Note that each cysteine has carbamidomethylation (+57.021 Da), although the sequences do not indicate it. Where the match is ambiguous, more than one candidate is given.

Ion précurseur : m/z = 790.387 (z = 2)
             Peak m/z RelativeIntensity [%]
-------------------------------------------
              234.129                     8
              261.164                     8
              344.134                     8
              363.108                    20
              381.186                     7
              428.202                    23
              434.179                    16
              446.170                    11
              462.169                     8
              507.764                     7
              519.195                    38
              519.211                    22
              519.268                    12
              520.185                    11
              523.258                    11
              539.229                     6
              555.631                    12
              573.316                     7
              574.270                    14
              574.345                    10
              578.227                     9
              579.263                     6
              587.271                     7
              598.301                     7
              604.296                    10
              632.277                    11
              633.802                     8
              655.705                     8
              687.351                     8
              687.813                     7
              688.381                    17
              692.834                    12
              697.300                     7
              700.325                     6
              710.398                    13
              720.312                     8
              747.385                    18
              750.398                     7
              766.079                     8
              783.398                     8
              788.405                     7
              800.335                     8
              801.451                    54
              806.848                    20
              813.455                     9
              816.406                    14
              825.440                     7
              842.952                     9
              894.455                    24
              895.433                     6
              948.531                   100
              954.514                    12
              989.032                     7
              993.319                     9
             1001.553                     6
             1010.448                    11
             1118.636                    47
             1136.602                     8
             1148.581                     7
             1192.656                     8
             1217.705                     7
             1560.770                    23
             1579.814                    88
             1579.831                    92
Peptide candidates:
#1 CSDVGIFIDELGVR - fairly confident, 90%
Elemental formula: C68H110N18O23S
Share of listed intensity explained: 32%
Bonds covered: 7 of 13
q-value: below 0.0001
Residues the ladder does not order: S2-D3, D9-R14
What each peak is: y8 (948.531), y7 (801.451), y10 (1118.636), b5 (519.195), b3 (363.108), y6 (688.381), a4 (434.179), y13++ (710.398), b6 (632.277), b4 (462.169), y11 (1217.705)

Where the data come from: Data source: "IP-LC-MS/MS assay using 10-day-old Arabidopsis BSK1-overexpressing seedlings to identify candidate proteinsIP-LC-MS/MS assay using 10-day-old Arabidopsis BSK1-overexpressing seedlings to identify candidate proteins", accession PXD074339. The analysed material came from Arabidopsis thaliana. Sample details: material: seedlings; time: 10 days; extract: anti-GFP immunoprecipitation. Proteolysis was carried out with trypsin. The peptide ions were fragmented by CID; the mass spectrometer was timsTOF Pro.